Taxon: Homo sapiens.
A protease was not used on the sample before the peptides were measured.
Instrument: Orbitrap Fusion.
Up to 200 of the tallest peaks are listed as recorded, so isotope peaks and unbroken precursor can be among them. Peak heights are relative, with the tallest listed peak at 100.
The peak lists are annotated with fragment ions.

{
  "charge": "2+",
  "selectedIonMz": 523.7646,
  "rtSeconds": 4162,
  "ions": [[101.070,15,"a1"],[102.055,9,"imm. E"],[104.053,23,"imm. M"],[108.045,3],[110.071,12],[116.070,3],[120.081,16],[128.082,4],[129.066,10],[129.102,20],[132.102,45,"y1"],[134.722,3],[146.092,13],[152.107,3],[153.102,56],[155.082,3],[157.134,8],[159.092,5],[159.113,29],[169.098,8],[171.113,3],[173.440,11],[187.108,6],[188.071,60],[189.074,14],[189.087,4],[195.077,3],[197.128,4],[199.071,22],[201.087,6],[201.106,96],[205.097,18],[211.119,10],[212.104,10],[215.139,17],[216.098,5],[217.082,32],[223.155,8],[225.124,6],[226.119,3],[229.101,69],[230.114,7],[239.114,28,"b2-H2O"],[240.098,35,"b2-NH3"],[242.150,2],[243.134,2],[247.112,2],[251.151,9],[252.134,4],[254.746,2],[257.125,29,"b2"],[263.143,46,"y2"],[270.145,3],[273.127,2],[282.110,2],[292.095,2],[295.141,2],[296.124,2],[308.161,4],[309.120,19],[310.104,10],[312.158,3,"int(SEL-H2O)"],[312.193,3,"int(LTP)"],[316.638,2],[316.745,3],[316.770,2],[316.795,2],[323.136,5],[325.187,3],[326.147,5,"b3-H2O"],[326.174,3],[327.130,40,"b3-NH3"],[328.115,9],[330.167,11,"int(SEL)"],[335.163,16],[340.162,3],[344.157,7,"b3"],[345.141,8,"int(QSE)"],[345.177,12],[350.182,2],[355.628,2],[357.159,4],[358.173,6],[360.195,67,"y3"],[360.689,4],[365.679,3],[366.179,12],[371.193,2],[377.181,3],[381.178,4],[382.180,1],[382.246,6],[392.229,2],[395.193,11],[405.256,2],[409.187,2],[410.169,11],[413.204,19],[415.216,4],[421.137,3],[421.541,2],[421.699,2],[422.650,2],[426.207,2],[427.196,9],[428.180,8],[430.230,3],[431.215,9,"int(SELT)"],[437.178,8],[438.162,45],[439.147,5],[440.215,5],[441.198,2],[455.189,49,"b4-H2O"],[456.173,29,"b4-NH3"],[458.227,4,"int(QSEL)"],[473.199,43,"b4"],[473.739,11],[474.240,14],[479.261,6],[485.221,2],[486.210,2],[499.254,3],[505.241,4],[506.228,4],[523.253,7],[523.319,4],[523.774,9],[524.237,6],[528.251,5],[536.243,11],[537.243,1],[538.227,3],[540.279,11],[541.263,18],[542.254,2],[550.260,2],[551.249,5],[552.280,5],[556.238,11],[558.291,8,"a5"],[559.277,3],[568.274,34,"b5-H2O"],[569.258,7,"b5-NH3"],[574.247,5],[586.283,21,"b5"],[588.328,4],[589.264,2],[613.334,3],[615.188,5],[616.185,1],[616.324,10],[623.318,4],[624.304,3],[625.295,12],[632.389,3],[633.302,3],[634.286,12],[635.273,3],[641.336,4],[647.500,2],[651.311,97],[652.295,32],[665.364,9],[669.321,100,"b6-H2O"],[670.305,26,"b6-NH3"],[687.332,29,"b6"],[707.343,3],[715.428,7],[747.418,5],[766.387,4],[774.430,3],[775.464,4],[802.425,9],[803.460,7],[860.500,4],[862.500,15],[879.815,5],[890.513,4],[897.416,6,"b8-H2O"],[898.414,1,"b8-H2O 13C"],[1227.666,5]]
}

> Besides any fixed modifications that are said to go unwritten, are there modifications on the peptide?
No reportable modification.

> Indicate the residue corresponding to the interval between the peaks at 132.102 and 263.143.
The separation is 131.041, consistent with methionine (M) at residue mass 131.040.

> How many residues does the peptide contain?
Residues: 9.

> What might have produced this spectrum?
#1 QQSELTPML, secure

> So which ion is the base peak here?
At m/z 669.321 the ion is b6-H2O, which denotes the first 6 residues (QQSELT), charge 1+ after loss of water.

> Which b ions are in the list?
b2, b3, b4, b5 and b6.

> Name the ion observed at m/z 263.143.
What appears at m/z 263.143 is y2, namely the last 2 residues (ML), charge 1+.